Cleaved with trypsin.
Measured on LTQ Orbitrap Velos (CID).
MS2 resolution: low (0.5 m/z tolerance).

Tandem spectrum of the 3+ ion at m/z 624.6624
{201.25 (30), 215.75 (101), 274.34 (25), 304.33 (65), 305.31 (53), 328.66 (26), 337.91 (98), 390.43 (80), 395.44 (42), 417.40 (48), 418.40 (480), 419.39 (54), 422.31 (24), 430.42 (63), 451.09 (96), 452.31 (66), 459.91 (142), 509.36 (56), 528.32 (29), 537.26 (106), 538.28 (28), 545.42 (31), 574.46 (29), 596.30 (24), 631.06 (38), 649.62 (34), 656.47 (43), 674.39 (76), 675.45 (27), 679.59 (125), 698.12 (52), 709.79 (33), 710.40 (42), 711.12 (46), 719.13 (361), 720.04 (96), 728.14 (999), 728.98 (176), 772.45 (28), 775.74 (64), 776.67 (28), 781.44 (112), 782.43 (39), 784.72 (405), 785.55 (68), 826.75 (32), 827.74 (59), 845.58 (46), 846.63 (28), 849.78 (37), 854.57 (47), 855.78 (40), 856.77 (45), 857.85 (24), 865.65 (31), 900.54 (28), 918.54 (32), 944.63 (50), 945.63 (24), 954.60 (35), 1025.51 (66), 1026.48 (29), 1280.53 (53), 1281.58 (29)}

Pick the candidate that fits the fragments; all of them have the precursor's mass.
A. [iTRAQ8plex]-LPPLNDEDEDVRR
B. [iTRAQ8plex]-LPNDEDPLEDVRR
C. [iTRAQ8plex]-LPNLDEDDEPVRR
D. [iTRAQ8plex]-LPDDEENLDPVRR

Candidate A.

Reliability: near certain, 99%
Annotation:
y3^2	215.75
y5^2	337.91
a1	390.43
y6^2	395.44
b1	418.40
b1 iso1	419.39
y3	430.42
y7-H2O^2	451.09
y7^2	459.91
y4	545.42
y9^2	574.46
y10^2	631.06
y5-H2O	656.47
y5	674.39
y5 iso1	675.45
y11^2	679.59
y12-H2O^2	719.13
y12^2	728.14
y7	918.54
b6	954.60